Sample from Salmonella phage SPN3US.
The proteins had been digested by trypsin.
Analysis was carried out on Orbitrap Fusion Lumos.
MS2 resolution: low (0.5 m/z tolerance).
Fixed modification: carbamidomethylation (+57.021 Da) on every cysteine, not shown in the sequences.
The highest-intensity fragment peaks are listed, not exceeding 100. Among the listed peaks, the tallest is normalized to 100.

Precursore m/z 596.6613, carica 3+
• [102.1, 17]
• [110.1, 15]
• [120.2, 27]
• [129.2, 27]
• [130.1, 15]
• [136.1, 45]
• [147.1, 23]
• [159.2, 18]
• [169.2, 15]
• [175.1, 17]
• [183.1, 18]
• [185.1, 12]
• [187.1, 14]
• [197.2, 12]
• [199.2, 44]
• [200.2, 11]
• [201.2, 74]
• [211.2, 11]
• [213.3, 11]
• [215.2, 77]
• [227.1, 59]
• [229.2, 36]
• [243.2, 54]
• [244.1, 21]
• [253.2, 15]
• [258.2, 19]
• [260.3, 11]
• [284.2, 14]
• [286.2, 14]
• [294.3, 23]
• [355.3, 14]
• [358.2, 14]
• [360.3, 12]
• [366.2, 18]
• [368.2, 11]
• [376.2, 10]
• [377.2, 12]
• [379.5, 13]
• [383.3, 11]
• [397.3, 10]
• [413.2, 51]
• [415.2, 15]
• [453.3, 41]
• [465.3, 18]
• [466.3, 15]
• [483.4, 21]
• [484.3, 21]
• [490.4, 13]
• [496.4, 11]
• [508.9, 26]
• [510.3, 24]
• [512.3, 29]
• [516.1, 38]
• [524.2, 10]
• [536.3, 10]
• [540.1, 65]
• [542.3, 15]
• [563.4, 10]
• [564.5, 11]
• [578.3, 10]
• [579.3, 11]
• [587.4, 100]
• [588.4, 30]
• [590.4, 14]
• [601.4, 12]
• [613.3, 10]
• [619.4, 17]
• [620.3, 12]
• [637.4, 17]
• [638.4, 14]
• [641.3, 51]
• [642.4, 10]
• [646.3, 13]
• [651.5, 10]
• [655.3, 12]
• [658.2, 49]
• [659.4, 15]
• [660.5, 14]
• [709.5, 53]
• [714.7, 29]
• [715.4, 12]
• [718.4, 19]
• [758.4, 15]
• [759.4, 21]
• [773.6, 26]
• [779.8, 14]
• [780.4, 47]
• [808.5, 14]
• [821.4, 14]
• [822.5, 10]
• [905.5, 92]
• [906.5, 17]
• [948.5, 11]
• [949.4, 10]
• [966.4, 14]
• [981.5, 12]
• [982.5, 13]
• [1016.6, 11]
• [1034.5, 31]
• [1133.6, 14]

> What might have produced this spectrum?
IEPEWVEPVAQHLIK
Match confidence: 99%
Runners-up: none

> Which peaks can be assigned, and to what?
y1 at 147.1 | y2 at 260.3 | y4 at 510.3 | y6 at 709.5 | y7 at 808.5 | y8 at 905.5 | y8^2 at 453.3 | y9 at 1034.5 | y10 at 1133.6 | y13^2 at 773.6 | y13^3 at 516.1 | b2 at 243.2 | b5 at 655.3 | b9^2 at 540.1 | b14^2 at 821.4 | a2 at 215.2 | y3-18 or y6^2 at 355.3 | H immonium at 110.1 | W immonium at 159.2 | y8 isotope at 906.5

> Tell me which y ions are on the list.
y1, y2, y4, y6, y7, y8, y9, y10 and y13.